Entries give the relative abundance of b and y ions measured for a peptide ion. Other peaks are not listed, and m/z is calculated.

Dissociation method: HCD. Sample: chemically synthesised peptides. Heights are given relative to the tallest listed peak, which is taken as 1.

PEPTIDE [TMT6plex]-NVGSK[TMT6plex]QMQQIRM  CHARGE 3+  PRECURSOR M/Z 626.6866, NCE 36
150.058|0.15 = y1
306.159|0.19 = y2
344.213|0.75 = b1
419.243|0.13 = y3
443.282|0.53 = b2
472.800|0.64 = b5++
500.303|0.15 = b3
536.829|1.00 = b6++
547.302|0.17 = y4
587.335|0.15 = b4
602.350|0.94 = b7++
646.362|0.11 = y8++
666.379|0.87 = b8++
675.361|0.25 = y5
689.878|0.13 = y9++
718.389|0.51 = y10++
730.408|0.96 = b9++
767.923|0.40 = y11++
786.950|0.45 = b10++
806.401|0.11 = y6
934.460|0.17 = y7

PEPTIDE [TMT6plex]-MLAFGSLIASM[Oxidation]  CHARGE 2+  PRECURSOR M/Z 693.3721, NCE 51
166.053|0.61 = y1
253.085|0.26 = y2
324.122|0.01 = y3
361.211|0.80 = b1
474.295|0.80 = b2
545.332|1.00 = b3
692.400|0.35 = b4
749.422|0.55 = b5
836.454|0.30 = b6
949.538|0.01 = b7

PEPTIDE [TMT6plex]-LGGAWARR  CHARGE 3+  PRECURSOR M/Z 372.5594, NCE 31
175.119|1.00 = y1
201.632|0.08 = y3++
294.672|0.13 = y4++
331.220|0.04 = y2
343.254|0.11 = b1
358.701|0.03 = y6++
387.212|0.32 = y7++
400.276|0.17 = b2
402.257|0.12 = y3
457.297|0.81 = b3
471.280|0.17 = b7++
528.334|0.69 = b4
588.336|0.14 = y4
714.414|0.09 = b5
773.417|0.07 = y7

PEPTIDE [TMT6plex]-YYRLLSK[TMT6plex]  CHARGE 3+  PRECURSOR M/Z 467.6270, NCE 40
356.703|0.27 = b3++
376.276|0.41 = y1
393.234|0.50 = b1
413.245|0.05 = b4++
463.308|1.00 = y2
504.824|0.09 = y6++
513.303|0.09 = b6++
556.297|0.36 = b2
576.392|0.45 = y3
689.476|0.27 = y4

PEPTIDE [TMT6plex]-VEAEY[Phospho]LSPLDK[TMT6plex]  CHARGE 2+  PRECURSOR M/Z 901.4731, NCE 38
329.239|0.40 = b1
376.276|1.00 = y1
458.281|0.50 = b2
491.303|0.21 = y2
529.318|0.22 = b3
604.387|0.03 = y3
658.361|0.37 = b4
701.440|0.53 = y4
788.472|0.26 = y5
1014.475|0.13 = b6
1101.507|0.09 = b7
1144.585|0.04 = y7
1273.628|0.02 = y8
1311.644|0.02 = b9
1344.665|0.06 = y9
1426.670|0.08 = b10
1473.708|0.01 = y10

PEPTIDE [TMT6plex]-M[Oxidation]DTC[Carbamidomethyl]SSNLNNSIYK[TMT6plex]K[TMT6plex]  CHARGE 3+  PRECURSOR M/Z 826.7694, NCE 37
367.270|0.10 = y2++
376.276|1.00 = y1
448.802|0.22 = y3++
492.233|0.10 = b2
505.344|0.16 = y4++
548.860|0.22 = y5++
593.280|0.08 = b3
605.882|0.19 = y6++
662.903|0.18 = y7++
719.445|0.09 = y8++
733.534|0.38 = y2
753.311|0.08 = b4
819.983|0.08 = y10++
840.343|0.06 = b5
863.499|0.06 = y11++
896.597|0.66 = y3
927.375|0.06 = b6
943.514|0.10 = y12++
994.038|0.16 = y13++
1009.681|0.22 = y4
1041.418|0.16 = b7
1051.551|0.10 = y14++
1096.713|0.23 = y5
1210.756|0.16 = y6
1324.799|0.17 = y7
1437.883|0.03 = y8

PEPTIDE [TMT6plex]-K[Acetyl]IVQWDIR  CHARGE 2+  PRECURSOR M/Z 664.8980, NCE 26
175.119|0.07 = y1
288.203|1.00 = y2
400.276|0.08 = b1
513.360|0.05 = b2
612.428|0.05 = b3
717.368|0.01 = y5
740.487|0.05 = b4
816.436|0.02 = y6
926.566|0.01 = b5
929.520|0.04 = y7
1041.593|0.44 = b6
1154.677|0.02 = b7

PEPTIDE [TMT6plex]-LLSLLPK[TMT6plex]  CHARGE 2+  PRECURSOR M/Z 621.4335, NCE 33
343.254|0.43 = b1
376.276|0.08 = y1
456.338|0.46 = b2
473.328|1.00 = y2
543.370|0.19 = b3
586.413|0.21 = y3
656.454|0.27 = b4
699.497|0.10 = y4
769.539|0.41 = b5
786.529|0.44 = y5
899.613|0.20 = y6

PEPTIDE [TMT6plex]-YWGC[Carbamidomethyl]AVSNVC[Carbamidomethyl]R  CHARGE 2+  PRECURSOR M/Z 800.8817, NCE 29
175.119|0.32 = y1
335.150|0.06 = y2
393.234|1.00 = b1
434.218|0.13 = y3
548.261|0.04 = y4
579.313|0.38 = b2
635.293|0.25 = y5
636.334|0.12 = b3
734.361|0.11 = y6
796.365|0.18 = b4
805.398|0.18 = y7
867.402|0.28 = b5
965.429|0.11 = y8
966.471|0.30 = b6
1022.451|0.46 = y9
1053.503|0.06 = b7
1167.545|0.15 = b8
1208.530|0.57 = y10
1266.614|0.10 = b9
1426.645|0.06 = b10

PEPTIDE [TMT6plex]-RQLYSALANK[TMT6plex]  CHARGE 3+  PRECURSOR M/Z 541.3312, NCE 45
193.639|0.19 = b1++
257.669|0.31 = b2++
314.211|0.18 = b3++
376.276|0.72 = y1
386.271|0.39 = b1
395.742|0.28 = b4++
416.758|0.05 = y6++
439.258|0.64 = b5++
474.777|0.33 = b6++
490.319|0.79 = y2
514.330|0.12 = b2
531.319|0.12 = b7++
561.356|1.00 = y3
566.837|0.03 = b8++
627.414|0.15 = b3
674.440|0.20 = y4
745.477|0.19 = y5
790.477|0.12 = b4
832.509|0.20 = y6
877.509|0.31 = b5
948.546|0.28 = b6
995.572|0.03 = y7
1061.630|0.07 = b7
1132.668|0.03 = b8